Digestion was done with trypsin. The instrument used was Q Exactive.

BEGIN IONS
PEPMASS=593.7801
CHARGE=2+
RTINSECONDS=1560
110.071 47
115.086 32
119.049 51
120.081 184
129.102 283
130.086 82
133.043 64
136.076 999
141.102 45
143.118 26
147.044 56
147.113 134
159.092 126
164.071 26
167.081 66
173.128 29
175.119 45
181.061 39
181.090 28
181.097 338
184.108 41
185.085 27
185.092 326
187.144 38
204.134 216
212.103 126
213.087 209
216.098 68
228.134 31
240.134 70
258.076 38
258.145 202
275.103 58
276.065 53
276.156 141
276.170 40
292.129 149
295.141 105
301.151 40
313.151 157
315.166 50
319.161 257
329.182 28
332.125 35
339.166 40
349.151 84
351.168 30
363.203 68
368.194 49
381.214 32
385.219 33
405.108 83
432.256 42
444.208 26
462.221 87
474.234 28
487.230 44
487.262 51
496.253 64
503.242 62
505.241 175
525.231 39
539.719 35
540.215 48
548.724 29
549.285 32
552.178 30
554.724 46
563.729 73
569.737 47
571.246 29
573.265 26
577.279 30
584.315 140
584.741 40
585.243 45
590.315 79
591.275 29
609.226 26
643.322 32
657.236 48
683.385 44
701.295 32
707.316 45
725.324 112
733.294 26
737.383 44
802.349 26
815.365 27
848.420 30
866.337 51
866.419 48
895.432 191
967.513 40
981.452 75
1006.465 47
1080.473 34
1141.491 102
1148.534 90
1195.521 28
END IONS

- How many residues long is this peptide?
  10 amino acid residues.

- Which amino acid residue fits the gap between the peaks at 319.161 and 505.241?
  The residue mass of tryptophan (W) is 186.079, which matches the gap of 186.080.

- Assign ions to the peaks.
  [(129.102, "y1-H2O"), (130.086, "y1-NH3"), (136.076, "imm Y"), (147.113, "y1"), (159.092, "imm W"), (204.134, "y2"), (228.134, "int. GLG"), (275.103, "b2-NH3"), (292.129, "b2"), (301.151, "y3-H2O"), (319.161, "y3"), (332.125, "b3-NH3"), (349.151, "b3"), (487.230, "y4-H2O"), (505.241, "y4"), (725.324, "y6"), (895.432, "y8"), (1006.465, "y9-NH3")]

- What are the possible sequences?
  YQGLGYWN[+0.9840]GK
Estimated confidence: confident

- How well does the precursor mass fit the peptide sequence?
  Since the calculated m/z is 593.7800, the error works out to +0.1 ppm.

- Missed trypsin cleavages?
  Missed sites: 0.

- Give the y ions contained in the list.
  y1, y2, y3, y4, y6 and y8.

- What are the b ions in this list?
  b2 and b3.